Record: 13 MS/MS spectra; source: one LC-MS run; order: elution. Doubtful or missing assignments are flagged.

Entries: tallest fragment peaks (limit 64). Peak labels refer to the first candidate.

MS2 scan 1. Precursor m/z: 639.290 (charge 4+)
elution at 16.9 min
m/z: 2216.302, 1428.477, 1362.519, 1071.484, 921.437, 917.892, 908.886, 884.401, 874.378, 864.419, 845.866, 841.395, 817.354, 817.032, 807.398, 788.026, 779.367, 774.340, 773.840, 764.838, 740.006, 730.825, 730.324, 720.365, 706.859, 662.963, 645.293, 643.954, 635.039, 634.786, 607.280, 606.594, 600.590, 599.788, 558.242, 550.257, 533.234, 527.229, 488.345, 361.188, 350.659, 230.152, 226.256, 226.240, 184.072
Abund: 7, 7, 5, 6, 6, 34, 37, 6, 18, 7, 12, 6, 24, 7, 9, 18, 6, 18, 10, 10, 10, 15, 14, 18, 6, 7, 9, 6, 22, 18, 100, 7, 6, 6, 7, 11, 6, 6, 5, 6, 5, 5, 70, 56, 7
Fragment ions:
730.324: y12 2+
773.840: y13 2+
845.866: y15 2+
874.378: y16 2+
917.892: y17 2+
720.365: b6
807.398: b7
864.419: b8
1071.484: b20 2+
533.234: y9-H2O 2+
764.838: y13-H2O 2+
908.886: y17-H2O 2+
634.786: p-H2O 4+
635.039: p-NH3 4+
730.825: y12 2+ isotope
774.340: y13 2+ isotope
Peptide candidates:
- S[Phospho]VLLINSGSGSYGRYFTATSS[Phospho]AR (confidence 25%)
- S[Phospho]VLLINSGSGSYGRYFTATS[Phospho]SAR (confidence 20%)
- S[Phospho]VLLINSGSGSYGRY[Phospho]FTATSSAR (confidence 20%)
- S[Phospho]VLLINSGSGSY[Phospho]GRYFTATSSAR (confidence 10%)

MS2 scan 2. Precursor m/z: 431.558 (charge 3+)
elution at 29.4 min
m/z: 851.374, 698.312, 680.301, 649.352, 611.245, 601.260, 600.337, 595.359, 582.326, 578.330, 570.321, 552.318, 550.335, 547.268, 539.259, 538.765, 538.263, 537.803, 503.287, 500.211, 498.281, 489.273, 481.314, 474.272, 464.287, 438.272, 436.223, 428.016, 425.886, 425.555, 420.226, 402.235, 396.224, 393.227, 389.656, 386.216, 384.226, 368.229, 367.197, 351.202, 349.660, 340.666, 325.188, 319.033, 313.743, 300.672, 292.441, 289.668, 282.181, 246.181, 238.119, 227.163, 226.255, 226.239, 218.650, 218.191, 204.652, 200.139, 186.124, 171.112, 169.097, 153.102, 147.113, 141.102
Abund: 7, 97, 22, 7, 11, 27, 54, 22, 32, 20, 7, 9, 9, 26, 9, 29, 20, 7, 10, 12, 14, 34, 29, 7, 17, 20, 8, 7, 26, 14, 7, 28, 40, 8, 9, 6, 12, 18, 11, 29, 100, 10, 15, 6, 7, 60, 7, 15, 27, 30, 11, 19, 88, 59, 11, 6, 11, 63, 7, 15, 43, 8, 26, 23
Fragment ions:
147.113: y1
246.181: y2
500.211: y4
601.260: y5
698.312: y6
349.660: y6 2+
547.268: y10 2+
200.139: b2
368.229: b4
481.314: b5
595.359: b6
402.235: y4-H3PO4
503.287: y5-H3PO4
600.337: y6-H3PO4
680.301: y6-H2O
300.672: y6-H3PO4 2+
498.281: y10-H3PO4 2+
538.263: y10-H2O 2+
351.202: b4-NH3
464.287: b5-NH3
578.330: b6-NH3
289.668: b6-NH3 2+
425.555: p-H2O 3+
425.886: p-NH3 3+
141.102: int PA-CO
169.097: int PA
282.181: int PAL
325.188: int LNP
396.224: int PALN
Peptide candidates:
- AKPALNPTSS[Phospho]VK (confidence 60%)
- AKPALNPTS[Phospho]SVK (confidence 35%)

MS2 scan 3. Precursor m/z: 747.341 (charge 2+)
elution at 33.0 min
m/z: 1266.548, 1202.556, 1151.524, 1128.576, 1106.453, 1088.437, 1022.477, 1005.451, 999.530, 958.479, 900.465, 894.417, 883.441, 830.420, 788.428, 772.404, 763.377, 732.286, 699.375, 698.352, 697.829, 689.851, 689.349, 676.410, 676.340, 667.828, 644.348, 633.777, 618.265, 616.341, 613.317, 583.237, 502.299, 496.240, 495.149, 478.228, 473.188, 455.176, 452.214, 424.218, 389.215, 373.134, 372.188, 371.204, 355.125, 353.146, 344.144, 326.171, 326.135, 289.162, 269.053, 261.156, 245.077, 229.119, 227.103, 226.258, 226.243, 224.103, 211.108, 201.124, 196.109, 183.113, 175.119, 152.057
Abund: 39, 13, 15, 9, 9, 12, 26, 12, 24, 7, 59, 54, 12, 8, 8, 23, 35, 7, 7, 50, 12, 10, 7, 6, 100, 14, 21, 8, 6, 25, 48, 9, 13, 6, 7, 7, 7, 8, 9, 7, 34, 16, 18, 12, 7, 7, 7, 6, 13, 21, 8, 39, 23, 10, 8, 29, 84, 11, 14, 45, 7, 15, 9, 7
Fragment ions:
175.119: y1
289.162: y3
644.348: y6
772.404: y7
900.465: y8
999.530: y9
1128.576: y10
613.317: y11 2+
269.053: b2
495.149: b4
883.441: y8-NH3
496.240: b5-H3PO4
698.352: p-H3PO4 2+
326.171: int PEV
Peptide candidates:
- TS[Phospho]PEVQQNQLGGR (confidence 80%)
- T[Phospho]SPEVQQNQLGGR (confidence 20%)
Likely interfering peptide: EVDEQMM[Oxidation]NIQNK, charge 2, m/z 747.83; its peaks: b2 229.119, y2 261.156, b3 344.144, y3 389.215, b4 473.188, y4 502.299, y5 616.341, b6 732.286, y6 763.377, y7 894.417, y8 1022.477, b9 1106.453, y9 1151.524, y10 1266.548

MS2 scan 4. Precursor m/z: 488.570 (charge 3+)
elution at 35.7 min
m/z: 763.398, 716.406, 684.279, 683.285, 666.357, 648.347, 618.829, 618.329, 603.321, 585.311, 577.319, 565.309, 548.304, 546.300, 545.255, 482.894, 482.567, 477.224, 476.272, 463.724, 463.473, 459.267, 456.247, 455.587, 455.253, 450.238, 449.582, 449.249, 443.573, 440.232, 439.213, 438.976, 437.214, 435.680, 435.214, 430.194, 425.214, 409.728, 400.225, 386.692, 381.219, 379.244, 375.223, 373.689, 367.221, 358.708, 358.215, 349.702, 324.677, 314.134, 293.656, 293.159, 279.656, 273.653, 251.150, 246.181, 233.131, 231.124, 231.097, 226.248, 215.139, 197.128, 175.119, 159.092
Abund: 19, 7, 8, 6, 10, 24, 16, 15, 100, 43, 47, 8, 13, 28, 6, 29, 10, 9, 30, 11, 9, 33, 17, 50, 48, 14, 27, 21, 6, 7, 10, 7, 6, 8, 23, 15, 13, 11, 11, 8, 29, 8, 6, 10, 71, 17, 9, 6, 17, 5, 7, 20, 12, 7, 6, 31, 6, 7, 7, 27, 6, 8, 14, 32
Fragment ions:
246.181: y2
375.223: y3
476.272: y4
577.319: y5
763.398: y6
373.689: y6-NH3 2+
603.321: b5-H3PO4
683.285: b5-H2O
684.279: b5-NH3
435.680: b6-NH3 2+
482.567: p-H2O 3+
482.894: p-NH3 3+
159.092: W immonium
Peptide candidates:
- KKS[Phospho]YNWTTEVK (confidence 75%)
- KKSY[Phospho]NWTTEVK (confidence 20%)

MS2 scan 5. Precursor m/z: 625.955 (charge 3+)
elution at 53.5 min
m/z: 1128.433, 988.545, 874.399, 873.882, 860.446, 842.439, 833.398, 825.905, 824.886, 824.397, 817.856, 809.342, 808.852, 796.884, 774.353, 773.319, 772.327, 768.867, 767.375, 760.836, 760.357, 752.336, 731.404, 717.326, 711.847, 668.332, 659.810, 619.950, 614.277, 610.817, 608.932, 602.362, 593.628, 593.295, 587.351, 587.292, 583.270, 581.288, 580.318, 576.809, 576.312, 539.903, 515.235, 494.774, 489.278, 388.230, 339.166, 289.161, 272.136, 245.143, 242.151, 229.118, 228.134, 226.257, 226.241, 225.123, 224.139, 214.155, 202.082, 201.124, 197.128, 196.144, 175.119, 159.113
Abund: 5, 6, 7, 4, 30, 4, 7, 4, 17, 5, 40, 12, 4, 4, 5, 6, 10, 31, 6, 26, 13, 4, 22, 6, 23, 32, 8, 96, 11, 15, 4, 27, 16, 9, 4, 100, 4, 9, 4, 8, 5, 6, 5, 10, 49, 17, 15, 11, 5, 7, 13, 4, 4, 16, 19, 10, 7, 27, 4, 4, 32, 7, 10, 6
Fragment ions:
175.119: y1
289.161: y2
388.230: y3
489.278: y4
245.143: y4 2+
602.362: y5
731.404: y6
860.446: y7
988.545: y8
494.774: y8 2+
576.312: y9 2+
659.810: y10 2+
717.326: y11 2+
760.836: y12 2+
817.856: y13 2+
874.399: y14 2+
583.270: y14 3+
242.151: b2
272.136: y2-NH3
842.439: y7-H2O
610.817: y10-H3PO4 2+
668.332: y11-H3PO4 2+
711.847: y12-H3PO4 2+
768.867: y13-H3PO4 2+
808.852: y13-H2O 2+
809.342: y13-NH3 2+
224.139: b2-H2O
225.123: b2-NH3
339.166: b3-NH3
1128.433: b9-NH3
214.155: a2
593.295: p-H3PO4 3+
619.950: p-H2O 3+
201.124: int TV
202.082: int NS
228.134: int LN
593.628: p-H3PO4 3+ isotope
Peptide candidates:
- QLNSDS[Phospho]YKEELTVNR (confidence 99%)
Mods: phosphorylation on S6
Order taken from the database: none

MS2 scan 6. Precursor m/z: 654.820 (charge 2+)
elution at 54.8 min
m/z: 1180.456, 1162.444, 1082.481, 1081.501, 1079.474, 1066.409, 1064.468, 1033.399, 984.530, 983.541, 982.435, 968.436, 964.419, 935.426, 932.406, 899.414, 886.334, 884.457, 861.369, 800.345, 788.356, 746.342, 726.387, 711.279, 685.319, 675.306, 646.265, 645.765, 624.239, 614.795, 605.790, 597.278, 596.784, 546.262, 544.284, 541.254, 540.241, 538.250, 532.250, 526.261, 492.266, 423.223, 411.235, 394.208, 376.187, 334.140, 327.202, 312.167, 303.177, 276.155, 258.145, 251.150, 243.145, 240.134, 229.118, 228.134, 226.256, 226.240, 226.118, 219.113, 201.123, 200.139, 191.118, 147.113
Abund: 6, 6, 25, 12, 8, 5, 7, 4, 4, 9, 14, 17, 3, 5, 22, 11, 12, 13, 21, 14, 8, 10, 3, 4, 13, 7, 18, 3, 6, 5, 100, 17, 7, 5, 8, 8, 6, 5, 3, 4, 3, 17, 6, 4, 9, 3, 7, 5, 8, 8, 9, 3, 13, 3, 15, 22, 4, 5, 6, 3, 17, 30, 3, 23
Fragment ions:
544.284: y5
711.279: y6
982.435: y9
1081.501: y10
541.254: y10 2+
228.134: b2
327.202: b3
726.387: y7-H3PO4
884.457: y9-H3PO4
964.419: y9-H2O
1064.468: y10-NH3
492.266: y10-H3PO4 2+
532.250: y10-H2O 2+
200.139: a2
240.134: int VGT-H2O
258.145: int VGT
Peptide candidates:
- NIVGTIS[Phospho]PNTGR (confidence 45%)
- NIVGTLS[Phospho]PNTGR (confidence 45%)
Likely interfering peptide: DLFADAEQDQR, charge 2, m/z 654.30; its peaks: b2 229.118, y2 303.177, b3 376.187, y4 546.262, y5 675.306, y6 746.342, y7 861.369, y8 932.406, y9 1079.474

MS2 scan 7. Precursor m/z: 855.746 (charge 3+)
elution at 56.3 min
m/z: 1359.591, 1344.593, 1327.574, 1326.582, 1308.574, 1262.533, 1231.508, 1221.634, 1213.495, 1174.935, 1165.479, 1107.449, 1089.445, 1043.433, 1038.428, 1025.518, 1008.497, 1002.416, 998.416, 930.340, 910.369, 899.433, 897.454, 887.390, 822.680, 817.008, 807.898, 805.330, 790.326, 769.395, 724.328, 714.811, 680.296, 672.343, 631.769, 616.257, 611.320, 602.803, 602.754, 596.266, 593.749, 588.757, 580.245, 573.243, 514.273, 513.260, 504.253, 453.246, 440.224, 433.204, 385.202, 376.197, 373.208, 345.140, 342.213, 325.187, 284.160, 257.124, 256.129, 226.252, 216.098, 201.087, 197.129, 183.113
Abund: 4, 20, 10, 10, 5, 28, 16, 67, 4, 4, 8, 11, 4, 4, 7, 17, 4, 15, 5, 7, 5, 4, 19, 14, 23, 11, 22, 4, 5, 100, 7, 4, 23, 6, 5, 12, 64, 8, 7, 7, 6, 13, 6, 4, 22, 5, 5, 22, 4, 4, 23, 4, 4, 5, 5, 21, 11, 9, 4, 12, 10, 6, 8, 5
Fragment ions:
514.273: y4
672.343: y6
769.395: y7
385.202: y7 2+
897.454: y8
1025.518: y9
513.260: y9 2+
1221.634: y11
611.320: y11 2+
1231.508: b12
1344.593: b13
376.197: y7-H2O 2+
440.224: y8-H2O 2+
504.253: y9-H2O 2+
602.803: y11-NH3 2+
183.113: b2-H2O
284.160: b3-H2O
1213.495: b12-H2O
1326.582: b13-H2O
1327.574: b13-NH3
197.129: int PV
256.129: int PGT
257.124: int QQ
325.187: int PVQ
453.246: int PVQQ
Peptide candidates:
- VTTPSEEDSNNGLPVQQPGTPNQR (confidence 90%)
Mods: none
Order taken from the database: V1-G12, P14-V15, G19-T20, P21-R24

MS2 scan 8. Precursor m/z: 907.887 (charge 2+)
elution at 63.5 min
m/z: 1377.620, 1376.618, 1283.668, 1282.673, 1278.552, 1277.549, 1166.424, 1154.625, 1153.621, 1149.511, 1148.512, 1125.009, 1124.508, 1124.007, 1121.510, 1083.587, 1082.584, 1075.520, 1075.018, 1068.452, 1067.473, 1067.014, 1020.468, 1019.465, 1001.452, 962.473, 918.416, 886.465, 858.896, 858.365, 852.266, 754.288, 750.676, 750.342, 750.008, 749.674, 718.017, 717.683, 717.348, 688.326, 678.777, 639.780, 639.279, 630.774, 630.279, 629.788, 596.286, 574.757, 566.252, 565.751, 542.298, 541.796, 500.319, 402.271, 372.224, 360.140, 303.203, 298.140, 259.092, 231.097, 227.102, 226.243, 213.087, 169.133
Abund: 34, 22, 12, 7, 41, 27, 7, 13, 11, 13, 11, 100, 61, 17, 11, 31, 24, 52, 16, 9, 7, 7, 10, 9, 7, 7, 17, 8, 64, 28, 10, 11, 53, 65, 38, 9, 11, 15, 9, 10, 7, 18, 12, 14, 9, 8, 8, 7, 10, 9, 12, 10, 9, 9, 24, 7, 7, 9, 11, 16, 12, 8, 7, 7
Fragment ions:
303.203: y3
402.271: y4
678.777: y12 2+
596.286: b5
1121.510: y11-H3PO4
629.788: y12-H3PO4 2+
858.896: p-H3PO4 2+
Peptide candidates:
- LMDVHGDYS[Phospho]AEDVGVK (confidence 90%)
Mods: phosphorylation on S9
Order taken from the database: L1-V4, G6-D12, G14-K16

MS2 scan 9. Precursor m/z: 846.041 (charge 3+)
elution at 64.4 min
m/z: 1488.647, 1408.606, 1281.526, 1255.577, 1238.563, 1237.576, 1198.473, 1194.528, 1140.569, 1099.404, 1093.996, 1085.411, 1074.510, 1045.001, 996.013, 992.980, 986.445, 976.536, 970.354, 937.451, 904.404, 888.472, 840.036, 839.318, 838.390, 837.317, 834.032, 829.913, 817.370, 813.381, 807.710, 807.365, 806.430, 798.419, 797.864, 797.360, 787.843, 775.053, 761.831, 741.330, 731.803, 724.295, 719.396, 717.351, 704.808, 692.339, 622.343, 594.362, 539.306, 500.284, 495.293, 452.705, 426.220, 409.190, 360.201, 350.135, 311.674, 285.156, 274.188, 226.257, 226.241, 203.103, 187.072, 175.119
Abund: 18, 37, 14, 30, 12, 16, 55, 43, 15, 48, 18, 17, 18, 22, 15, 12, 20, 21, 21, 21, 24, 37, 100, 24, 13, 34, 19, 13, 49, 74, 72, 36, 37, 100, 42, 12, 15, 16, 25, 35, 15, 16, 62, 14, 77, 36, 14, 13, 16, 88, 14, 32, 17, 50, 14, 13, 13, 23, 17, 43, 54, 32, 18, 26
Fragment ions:
175.119: y1
426.220: y3
539.306: y4
817.370: y6
409.190: y6 2+
904.404: y7
452.705: y7 2+
1074.510: y9
1237.576: y10
717.351: y12 2+
986.445: y16 2+
1093.996: y18 2+
187.072: b2
350.135: b3
731.803: b12 2+
622.343: y5-H3PO4
311.674: y5-H3PO4 2+
719.396: y6-H3PO4
360.201: y6-H3PO4 2+
806.430: y7-H3PO4
976.536: y9-H3PO4
829.913: y14-H3PO4 2+
937.451: y16-H3PO4 2+
1045.001: y18-H3PO4 2+
1085.411: b9-H2O
1281.526: b11-H2O
813.381: p-H3PO4 3+
840.036: p-H2O 3+
Peptide candidates:
- EGYSQSQS[Phospho]RPVYGLSPT[Phospho]LNHR (confidence 90%)
- EGYSQS[Phospho]QSRPVYGLSPT[Phospho]LNHR (confidence 10%)
Mods: phosphorylation on S8 and phosphorylation on T17
Protein's organism: Arabidopsis thaliana
Order taken from the database: E1-G2, S4-Q5, S6-R9, P10-V11, G13-L14, P16-T17, N19-H20

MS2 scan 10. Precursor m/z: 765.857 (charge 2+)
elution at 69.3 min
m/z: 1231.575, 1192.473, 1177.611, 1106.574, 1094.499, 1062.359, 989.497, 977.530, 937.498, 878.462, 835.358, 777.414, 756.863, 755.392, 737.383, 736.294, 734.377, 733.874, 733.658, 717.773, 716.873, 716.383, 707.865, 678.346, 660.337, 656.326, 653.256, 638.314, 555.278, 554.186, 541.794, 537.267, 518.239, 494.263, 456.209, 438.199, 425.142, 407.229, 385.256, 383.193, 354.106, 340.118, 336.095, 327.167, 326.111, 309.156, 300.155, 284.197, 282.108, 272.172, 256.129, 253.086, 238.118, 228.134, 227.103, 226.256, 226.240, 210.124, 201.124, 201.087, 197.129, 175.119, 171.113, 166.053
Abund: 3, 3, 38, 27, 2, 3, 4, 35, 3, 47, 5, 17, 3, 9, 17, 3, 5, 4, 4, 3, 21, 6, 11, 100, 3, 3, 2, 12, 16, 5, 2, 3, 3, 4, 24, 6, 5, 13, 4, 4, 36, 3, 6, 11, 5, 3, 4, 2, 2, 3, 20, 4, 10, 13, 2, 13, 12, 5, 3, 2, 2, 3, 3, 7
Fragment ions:
407.229: y3
494.263: y4
678.346: y6
777.414: y7
878.462: y8
977.530: y9
1106.574: y10
1177.611: y11
354.106: b3
425.142: b4
554.186: b5
653.256: b6
660.337: y6-H2O
256.129: b3-H3PO4
336.095: b3-H2O
327.167: b4-H3PO4
456.209: b5-H3PO4
555.278: b6-H3PO4
656.326: b7-H3PO4
736.294: b7-H2O
755.392: b8-H3PO4
835.358: b8-H2O
326.111: a3
716.873: p-H3PO4 2+
171.113: int VA
197.129: int VP
201.087: int AE
201.124: int VT
300.155: int VAE
Peptide candidates:
- S[Phospho]SVAEVTVPSSPYK (confidence 80%)
- SS[Phospho]VAEVTVPSSPYK (confidence 15%)

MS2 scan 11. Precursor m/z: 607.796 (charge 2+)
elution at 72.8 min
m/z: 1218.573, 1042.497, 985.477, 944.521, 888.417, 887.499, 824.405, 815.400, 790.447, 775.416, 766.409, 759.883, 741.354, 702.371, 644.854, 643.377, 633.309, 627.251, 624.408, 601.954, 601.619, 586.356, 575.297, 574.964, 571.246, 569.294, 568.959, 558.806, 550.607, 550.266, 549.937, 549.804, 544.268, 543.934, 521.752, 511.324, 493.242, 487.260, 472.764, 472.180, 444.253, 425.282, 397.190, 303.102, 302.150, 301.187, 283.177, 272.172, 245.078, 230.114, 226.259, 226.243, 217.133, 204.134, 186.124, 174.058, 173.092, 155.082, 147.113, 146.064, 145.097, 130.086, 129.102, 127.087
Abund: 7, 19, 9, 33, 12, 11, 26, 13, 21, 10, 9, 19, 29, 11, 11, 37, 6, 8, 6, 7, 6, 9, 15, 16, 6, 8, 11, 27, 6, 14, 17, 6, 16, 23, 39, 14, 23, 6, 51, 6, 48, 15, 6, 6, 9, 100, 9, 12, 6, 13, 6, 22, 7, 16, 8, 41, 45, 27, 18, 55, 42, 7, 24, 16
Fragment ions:
147.113: y1
472.180: y4
571.246: y5
741.354: y7
888.417: y8
985.477: y9
493.242: y9 2+
1042.497: y10
521.752: y10 2+
173.092: b2
230.114: b3
129.102: y1-H2O
130.086: y1-NH3
586.356: y6-H3PO4
643.377: y7-H3PO4
790.447: y8-H3PO4
887.499: y9-H3PO4
444.253: y9-H3PO4 2+
944.521: y10-H3PO4
472.764: y10-H3PO4 2+
155.082: b2-H2O
145.097: a2
558.806: p-H3PO4 2+
302.150: int GPF
Peptide candidates:
- TAGPFGIVS[Phospho]GTK (confidence 80%)
- TAGPFGIVSGT[Phospho]K (confidence 20%)

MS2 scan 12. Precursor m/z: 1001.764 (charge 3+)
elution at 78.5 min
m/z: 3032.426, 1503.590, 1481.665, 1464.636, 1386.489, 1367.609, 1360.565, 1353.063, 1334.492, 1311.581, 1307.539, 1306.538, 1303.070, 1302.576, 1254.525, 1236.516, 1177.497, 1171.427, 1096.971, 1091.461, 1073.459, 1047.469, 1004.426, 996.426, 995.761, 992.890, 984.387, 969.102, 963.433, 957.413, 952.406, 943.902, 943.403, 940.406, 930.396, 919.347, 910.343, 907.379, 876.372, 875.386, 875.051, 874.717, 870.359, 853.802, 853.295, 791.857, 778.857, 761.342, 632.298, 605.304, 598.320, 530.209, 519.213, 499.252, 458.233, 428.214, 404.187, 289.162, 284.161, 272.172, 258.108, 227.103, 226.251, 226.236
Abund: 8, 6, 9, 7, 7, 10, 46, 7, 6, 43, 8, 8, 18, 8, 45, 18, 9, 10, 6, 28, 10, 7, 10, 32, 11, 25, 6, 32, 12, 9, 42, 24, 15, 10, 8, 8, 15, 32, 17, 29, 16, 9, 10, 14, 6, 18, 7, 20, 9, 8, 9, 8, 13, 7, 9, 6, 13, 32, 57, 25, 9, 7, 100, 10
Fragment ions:
289.162: y2
404.187: y3
519.213: y4
632.298: y5
761.342: y6
876.372: y7
1004.426: y8
1091.461: y9
1254.525: y10
1367.609: y11
1481.665: y12
1360.565: y23 2+
907.379: y23 3+
940.406: y24 3+
284.161: b3
875.386: b16 2+
1073.459: y9-H2O
1236.516: y10-H2O
1464.636: y12-NH3
1047.469: y18-NH3 2+
1311.581: b13-H3PO4
1177.497: b21-H2O 2+
969.102: p-H3PO4 3+
995.761: p-H2O 3+
227.103: int PE
Peptide candidates:
- SPVPES[Phospho]TDGSKDELNIYSQDELDDNR (confidence 40%)
- SPVPESTDGS[Phospho]KDELNIYSQDELDDNR (confidence 30%)
- SPVPEST[Phospho]DGSKDELNIYSQDELDDNR (confidence 20%)

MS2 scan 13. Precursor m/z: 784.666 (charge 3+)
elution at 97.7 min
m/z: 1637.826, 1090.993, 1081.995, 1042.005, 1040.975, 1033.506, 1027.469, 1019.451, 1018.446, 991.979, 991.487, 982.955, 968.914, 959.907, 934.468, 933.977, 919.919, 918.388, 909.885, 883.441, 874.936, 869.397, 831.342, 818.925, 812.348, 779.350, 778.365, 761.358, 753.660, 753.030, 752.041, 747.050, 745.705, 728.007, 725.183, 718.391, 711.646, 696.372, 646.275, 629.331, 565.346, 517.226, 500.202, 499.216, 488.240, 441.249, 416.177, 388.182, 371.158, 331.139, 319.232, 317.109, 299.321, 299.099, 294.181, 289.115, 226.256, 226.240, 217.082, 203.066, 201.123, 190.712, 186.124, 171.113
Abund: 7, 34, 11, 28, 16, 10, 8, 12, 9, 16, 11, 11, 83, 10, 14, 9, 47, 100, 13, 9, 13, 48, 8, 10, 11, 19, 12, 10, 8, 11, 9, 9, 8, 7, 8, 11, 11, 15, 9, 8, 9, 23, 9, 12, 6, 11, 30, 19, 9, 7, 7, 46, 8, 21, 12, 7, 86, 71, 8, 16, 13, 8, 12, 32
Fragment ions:
294.181: y2
441.249: y3
696.372: y6
812.348: y14 2+
918.388: y16 2+
968.914: y17 2+
1018.446: y18 2+
203.066: b2
317.109: b3
416.177: b4
517.226: b5
869.397: y16-H3PO4 2+
919.919: y17-H3PO4 2+
959.907: y17-H2O 2+
299.099: b3-H2O
499.216: b5-H2O
500.202: b5-NH3
289.115: a3
388.182: a4
201.123: int VT
Peptide candidates:
- DSNVTPDDDVSGMRS[Phospho]PSAFFK (confidence 65%)
- DSNVTPDDDVS[Phospho]GMRSPSAFFK (confidence 20%)

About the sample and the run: Derived from Arabidopsis thaliana. Peptides were produced with trypsin as the protease. Note that the data were acquired on Q Exactive with HCD fragmentation.